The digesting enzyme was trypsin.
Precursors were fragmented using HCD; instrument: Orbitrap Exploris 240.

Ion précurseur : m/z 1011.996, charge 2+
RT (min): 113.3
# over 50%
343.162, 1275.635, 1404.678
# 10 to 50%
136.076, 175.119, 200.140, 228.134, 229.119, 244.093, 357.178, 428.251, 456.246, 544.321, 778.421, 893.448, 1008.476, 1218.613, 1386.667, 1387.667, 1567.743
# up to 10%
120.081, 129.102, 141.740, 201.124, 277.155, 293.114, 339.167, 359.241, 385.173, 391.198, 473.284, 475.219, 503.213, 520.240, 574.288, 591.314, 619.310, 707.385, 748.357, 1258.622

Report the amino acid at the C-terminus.
R (arginine).

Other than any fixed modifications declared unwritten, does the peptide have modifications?
No modifications to list.

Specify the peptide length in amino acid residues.
Residues: 18.

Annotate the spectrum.
175.119 = y(1) +R; 359.241 = y(3) +AI; 473.284 = y(4) +N; 544.321 = y(5) +A; 707.385 = y(6) +Y; 778.421 = y(7) +A; 893.448 = y(8) +D; 1008.476 = y(9) +D; 1218.613 = y(11) +PL; 1275.635 = y(12) +G; 1404.678 = y(13) +E; 1567.743 = y(14) +Y; 229.119 = b(2) +VE; 343.162 = b(3) +N; 456.246 = b(4) +L; 619.310 = b(5) +Y; 748.357 = b(6) +E; 1386.667 = y(13)-H2O; 201.124 = a(2); 428.251 = a(4); 591.314 = a(5); 200.140 = internal NL-CO; 228.134 = internal NL; 244.093 = internal EN; 277.155 = internal LY; 293.114 = internal YE; 339.167 = internal ENL-H2O; 357.178 = internal ENL; 391.198 = internal NLY; 520.240 = internal ENLY; 136.076 = immonium Y; 1387.667 = y(13)-H2O isotope

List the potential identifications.
VENLYEGPLDDAYANAIR
Confidence: very strong
Close rivals: -